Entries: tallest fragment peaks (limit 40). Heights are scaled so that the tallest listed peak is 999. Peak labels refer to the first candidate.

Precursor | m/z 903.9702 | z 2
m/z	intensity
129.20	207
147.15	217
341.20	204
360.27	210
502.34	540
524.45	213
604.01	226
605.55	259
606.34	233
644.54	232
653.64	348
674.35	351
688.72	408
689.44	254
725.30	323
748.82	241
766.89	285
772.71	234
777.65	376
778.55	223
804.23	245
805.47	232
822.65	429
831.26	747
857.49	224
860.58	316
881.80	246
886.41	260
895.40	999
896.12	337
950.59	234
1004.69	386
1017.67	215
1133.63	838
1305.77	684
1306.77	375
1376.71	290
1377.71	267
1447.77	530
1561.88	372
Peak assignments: 147.15 y1, 360.27 y3, 502.34 y5, 674.35 y7, 950.59 y9, 857.49 b8, 1004.69 b9, 1133.63 b10, 1305.77 b12, 653.64 b12++, 1376.71 b13, 1447.77 b14, 1561.88 b15, 831.26 b16++, 129.20 y1-H2O, 524.45 b5-H2O, 644.54 b12-H2O++, 895.40 p-H2O++, 1306.77 b12 iso1, 1377.71 b13 iso1
Proposed sequence: NLRGTTTLFEGDAANVK (confidence 0.99)
PTMs: none; Calculated mass: 1805.9272 Da; Precursor mass error: -0.7 ppm; Bonds covered: 8 of 16; Order not shown by the fragments: N1-L8, G11-D12

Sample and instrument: Organism of origin: Methylorubrum extorquens PA1. The sample: strain: PA1; material: bacterial cells. Peptides were generated by digestion with trypsin. Mass spectrometer: Orbitrap Fusion. Fragmentation method: HCD. Low-resolution MS/MS; allow 0.5 m/z on fragment masses.